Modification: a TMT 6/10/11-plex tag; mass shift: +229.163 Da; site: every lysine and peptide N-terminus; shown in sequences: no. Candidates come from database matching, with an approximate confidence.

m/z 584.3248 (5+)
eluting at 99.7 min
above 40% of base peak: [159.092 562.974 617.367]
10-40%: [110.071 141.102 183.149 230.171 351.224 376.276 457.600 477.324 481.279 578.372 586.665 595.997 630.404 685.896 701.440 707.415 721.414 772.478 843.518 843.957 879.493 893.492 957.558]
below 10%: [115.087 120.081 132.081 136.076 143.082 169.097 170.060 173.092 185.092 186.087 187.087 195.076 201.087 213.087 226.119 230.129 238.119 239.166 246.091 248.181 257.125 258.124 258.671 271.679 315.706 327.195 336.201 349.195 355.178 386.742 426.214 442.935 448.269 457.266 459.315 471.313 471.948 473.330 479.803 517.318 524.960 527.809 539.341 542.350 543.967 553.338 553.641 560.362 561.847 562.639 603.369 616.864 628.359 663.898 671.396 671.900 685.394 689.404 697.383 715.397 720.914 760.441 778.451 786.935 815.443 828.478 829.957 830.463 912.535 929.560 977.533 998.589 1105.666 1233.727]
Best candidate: LKEEFQHAMGGVPAWAETTK (0.99)
Molecular formula: C124[13C]12H212N29[15N]3O36S; Monoisotopic mass: 2916.5776 Da; Precursor mass error: +3.4 ppm; Matched intensity: 66%; Cleavages seen: 15 of 19; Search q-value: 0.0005; Protein match: U3 small nucleolar RNA-associated protein 18 homolog (UTP18, Q9Y5J1); Protein's organism: Homo sapiens; Measured neutral mass: 2916.588 Da
Labelled peaks: 110.071 immonium H; 120.081 immonium F; 141.102 PA-28 internal; 159.092 immonium W; 169.097 PA internal; 173.092 AE-28 internal; 201.087 AE internal; 230.129 AW-28 internal; 230.171 cleaved tag; 239.166 y2(2+); 246.091 MGG internal; 258.124 AW internal; 355.178 PAW internal; 376.276 y1; 426.214 PAWA internal; 457.600 b7(3+); 459.315 y2-18; 477.324 y2; 479.803 b4(2+); 481.279 b8(3+); 524.960 b9(3+); 543.967 b10(3+); 553.338 b5(2+); 560.362 y3-18; 562.974 b11(3+); 578.372 y3; 595.997 b12(3+); 617.367 b6(2+); 685.896 b7(2+); 689.404 y4-18; 707.415 y4; 721.414 b8(2+); 760.441 y5-18; 778.451 y5; 786.935 b9(2+); 815.443 b10(2+); 843.957 b11(2+); 893.492 b12(2+); 977.533 b14(2+); 1105.666 b5; 1233.727 b6

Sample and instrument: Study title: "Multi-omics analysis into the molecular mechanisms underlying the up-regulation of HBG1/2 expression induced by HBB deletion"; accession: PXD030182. The analysed material came from Homo sapiens. Conditions of this sample: strain: HUDEP2; material: cells; mixed conditions: wild type and HBB knockout. Protease: trypsin. Setup: LTQ Orbitrap, HCD.